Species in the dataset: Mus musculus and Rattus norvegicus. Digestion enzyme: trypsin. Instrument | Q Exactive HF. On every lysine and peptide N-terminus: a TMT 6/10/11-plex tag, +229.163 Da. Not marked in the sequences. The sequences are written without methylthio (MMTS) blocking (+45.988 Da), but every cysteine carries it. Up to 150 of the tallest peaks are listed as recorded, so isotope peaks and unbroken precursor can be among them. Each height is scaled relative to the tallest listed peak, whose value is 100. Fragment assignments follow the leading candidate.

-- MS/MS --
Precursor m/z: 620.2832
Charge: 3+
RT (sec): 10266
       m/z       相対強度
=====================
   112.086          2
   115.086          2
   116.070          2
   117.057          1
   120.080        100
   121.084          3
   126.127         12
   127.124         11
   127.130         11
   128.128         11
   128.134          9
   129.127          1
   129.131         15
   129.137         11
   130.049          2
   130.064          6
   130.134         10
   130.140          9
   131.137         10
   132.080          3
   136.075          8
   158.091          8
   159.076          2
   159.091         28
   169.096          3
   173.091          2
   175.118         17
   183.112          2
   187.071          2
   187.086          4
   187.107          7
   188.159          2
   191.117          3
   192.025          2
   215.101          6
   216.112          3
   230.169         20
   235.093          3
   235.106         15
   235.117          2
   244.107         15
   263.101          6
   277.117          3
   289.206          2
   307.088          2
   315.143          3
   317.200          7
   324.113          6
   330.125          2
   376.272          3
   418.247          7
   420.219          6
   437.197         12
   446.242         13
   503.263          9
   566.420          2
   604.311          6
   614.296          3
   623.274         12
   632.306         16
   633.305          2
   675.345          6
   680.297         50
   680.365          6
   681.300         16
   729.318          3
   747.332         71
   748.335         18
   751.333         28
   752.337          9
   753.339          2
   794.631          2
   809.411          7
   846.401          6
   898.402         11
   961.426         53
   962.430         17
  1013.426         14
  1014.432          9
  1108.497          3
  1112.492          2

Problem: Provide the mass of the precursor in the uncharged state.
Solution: 1857.828 Da; that is (m/z − 1.00728) times 3.

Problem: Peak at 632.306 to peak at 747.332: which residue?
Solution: The gap equals 115.026 and corresponds to aspartate (D), which has a residue mass of 115.027.

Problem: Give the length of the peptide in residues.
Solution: It contains 14 residues.

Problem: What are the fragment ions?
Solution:
- y1 +R, 175.118
- y2 +C, 324.113
- y3 +L, 437.197
- y4 +W, 623.274
- y5 +G, 680.297
- y6 +A, 751.333
- y7 +F, 898.402
- y8 +D, 1013.426
- y9 +V, 1112.492
- b1 +S, 317.200
- b2 +E, 446.242
- b3 +G, 503.263
- b4 +E, 632.306
- b5 +D, 747.332
- b6 +V, 846.401
- b7 +D, 961.426
- b8 +F, 1108.497
- y1-NH3, 158.091
- y2-NH3, 307.088
- b4-H2O, 614.296
- b5-H2O, 729.318
- a1, 289.206
- a2, 418.247
- a4, 604.311
- int EG-CO, 159.076
- int EG, 187.071
- int DV-CO, 187.107
- int DV, 215.101
- int GW-CO, 216.112
- int DF-CO, 235.106
- int GW, 244.107
- int DF, 263.101
- int AGW, 315.143
- int DVD, 330.125
- Imm-R-NH3, 112.086
- Imm-F, 120.080
- Imm-W, 159.091
- whole tag, 230.169
- reporter, 126.127
- reporter, 127.124
- reporter, 127.130
- reporter, 128.128
- reporter, 128.134
- reporter, 129.127
- reporter, 129.131
- reporter, 129.137
- reporter, 130.134
- reporter, 130.140
- reporter, 131.137
- Imm-F M+1, 121.084
- b4 M+1, 633.305
- y5 M+1, 681.300
- b5 M+1, 748.335
- y6 M+1, 752.337
- y6 M+2, 753.339
- b7 M+1, 962.430
- y8 M+1, 1014.432

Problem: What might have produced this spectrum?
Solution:
1) SEGEDVDFAGWLCR, 0.90

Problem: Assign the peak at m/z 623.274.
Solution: Identity of m/z 623.274: y4 - the last 4 residues (WLCR), charge 1+.